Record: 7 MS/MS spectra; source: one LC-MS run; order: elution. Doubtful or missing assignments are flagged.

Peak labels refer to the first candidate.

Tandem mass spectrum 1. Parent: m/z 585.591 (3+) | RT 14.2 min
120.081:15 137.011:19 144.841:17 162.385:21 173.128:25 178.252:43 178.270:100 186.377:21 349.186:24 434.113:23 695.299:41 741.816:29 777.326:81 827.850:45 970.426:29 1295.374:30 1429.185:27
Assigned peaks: none
Suggested sequence: no confident match

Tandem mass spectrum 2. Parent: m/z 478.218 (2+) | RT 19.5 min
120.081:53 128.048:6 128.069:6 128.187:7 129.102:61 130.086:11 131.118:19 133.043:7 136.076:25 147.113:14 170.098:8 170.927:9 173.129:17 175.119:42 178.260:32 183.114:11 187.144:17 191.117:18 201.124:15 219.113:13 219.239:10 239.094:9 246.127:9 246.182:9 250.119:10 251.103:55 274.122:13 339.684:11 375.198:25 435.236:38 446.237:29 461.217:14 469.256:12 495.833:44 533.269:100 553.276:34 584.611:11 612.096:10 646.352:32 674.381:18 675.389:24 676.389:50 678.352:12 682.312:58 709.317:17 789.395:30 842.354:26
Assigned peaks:
175.119 → y1 +R
553.276 → y5
682.312 → y6 +E
842.354 → y7 +C(cam)
274.122 → b2 +LC(cam)
246.127 → a2
120.081 → immonium F
133.043 → immonium C(cam)
Suggested sequence: LC(cam)EGSSFR - fair
Likely also present: FAAKGEGQLSAAER [z=3] - b2 219.113, y3 375.198, y4 446.237, y5 533.269, y6 646.352, b8 789.395

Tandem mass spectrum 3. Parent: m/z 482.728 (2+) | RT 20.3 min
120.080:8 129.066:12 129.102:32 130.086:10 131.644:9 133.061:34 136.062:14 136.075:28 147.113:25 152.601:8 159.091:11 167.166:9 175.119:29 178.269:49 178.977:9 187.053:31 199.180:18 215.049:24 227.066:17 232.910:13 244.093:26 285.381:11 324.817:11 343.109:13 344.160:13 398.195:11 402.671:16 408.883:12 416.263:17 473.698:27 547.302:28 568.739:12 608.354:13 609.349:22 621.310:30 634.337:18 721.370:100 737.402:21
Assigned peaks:
175.119 → y1 +R
416.263 → y3 +QL
547.302 → y4 +M
634.337 → y5 +S
721.370 → y6 +S
244.093 → b2 +DQ
227.066 → b2-NH3
Suggested sequence: DQSSMQLR - good

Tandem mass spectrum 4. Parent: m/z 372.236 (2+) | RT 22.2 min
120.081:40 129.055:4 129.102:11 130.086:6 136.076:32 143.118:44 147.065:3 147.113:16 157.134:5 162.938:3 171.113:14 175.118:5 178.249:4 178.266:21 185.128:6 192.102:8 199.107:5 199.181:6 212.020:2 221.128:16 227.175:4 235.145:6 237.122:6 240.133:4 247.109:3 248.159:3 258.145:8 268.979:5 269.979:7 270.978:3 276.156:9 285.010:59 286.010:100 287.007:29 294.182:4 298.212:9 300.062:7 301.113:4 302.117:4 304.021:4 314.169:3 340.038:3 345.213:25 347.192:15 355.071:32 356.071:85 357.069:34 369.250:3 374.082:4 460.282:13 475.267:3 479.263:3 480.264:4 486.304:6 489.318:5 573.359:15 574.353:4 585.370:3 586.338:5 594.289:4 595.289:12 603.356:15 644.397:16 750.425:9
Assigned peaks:
147.113 → y1 +K
276.156 → y2 +E
347.192 → y3 +A
460.282 → y4 +L
573.359 → y5 +I
644.397 → y6 +A
171.113 → b2 +VA
129.102 → y1-H2O
130.086 → y1-NH3
258.145 → y2-H2O
143.118 → a2
Suggested sequence: VAILAEK - good

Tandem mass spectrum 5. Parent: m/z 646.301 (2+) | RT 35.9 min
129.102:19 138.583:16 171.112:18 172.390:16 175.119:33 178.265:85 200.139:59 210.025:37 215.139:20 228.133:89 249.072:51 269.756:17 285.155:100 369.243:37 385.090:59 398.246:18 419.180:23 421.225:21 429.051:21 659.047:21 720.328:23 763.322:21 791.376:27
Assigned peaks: none
Suggested sequence: unidentified

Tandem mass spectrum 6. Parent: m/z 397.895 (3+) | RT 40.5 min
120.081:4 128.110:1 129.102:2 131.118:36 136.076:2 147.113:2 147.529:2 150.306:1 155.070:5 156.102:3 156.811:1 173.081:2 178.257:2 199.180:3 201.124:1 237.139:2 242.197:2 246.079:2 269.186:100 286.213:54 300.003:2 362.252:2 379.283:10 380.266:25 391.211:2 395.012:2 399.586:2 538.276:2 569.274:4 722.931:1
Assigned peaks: none
Suggested sequence: no peptide assigned

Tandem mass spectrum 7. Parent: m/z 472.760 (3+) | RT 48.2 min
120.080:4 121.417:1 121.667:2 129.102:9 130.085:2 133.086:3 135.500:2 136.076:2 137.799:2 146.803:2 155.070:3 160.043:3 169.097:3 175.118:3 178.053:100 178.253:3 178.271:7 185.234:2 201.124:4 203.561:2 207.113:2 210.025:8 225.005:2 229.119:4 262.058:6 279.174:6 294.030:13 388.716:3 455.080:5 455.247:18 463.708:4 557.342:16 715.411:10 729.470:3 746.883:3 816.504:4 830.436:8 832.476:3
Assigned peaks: none
Suggested sequence: none found

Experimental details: This sample is of Mus musculus origin. The digesting enzyme was trypsin. The mass spectrometer used was Orbitrap Fusion Lumos, with HCD as the fragmentation method.